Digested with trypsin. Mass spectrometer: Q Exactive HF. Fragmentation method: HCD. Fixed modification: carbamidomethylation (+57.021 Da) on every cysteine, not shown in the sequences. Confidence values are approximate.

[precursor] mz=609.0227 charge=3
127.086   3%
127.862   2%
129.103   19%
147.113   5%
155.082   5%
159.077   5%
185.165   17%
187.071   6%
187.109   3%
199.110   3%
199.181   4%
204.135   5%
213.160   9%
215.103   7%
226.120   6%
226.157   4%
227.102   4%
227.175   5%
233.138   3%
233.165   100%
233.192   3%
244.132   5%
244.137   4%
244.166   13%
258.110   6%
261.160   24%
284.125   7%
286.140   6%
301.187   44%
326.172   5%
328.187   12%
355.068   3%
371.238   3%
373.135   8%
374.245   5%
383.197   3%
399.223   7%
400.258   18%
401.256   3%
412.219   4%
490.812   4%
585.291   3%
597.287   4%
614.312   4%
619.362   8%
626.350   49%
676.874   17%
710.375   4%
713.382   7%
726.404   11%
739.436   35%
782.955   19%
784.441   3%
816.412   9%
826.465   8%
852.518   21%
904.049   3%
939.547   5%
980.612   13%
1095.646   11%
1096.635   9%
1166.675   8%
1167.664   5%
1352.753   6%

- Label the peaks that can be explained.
  y(1) +K (147.11), y(2) +P (244.17), y(3) +G (301.19), y(4) +V (400.26), y(6) +PE (626.35), y(7) +L (739.44), y(8) +I (852.52), y(9) +K (980.61), y(9)++ (490.81), y(10) +D (1095.65), y(11) +A (1166.68), y(12)++ +A (619.36), y(13) +D (1352.75), y(13)++ (676.87), y(14)++ +V (726.40), y(15)++ +L (782.96), b(2) +FI (261.16), b(3) +L (374.25), y(1)-H2O (129.10), y(2)-H2O (226.16), a(2) (233.17), int GP-CO (127.09), int GP (155.08), int DA-CO (159.08), int LV-CO (185.17), int DA (187.07), int VD-CO (187.11), int IL-CO (199.18), int LV (213.16), int VD (215.10), int PE (227.10), int IL (227.18), int DAA (258.11), int VDA (286.14), int PEV (326.17), int LVD (328.19), int DAAD (373.14), int LVDA (399.22)

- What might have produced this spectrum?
  FILVDAADKILPEVGPK
ID confidence: firm

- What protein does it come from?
  NAD(P)/FAD-dependent oxidoreductase (OGH68_14210, A0ABY6I8F8), residues 204 to 220.

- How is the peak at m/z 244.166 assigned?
  The peak at m/z 244.166 is the ion y(2), which here means the last 2 residues (PK), charge 1+.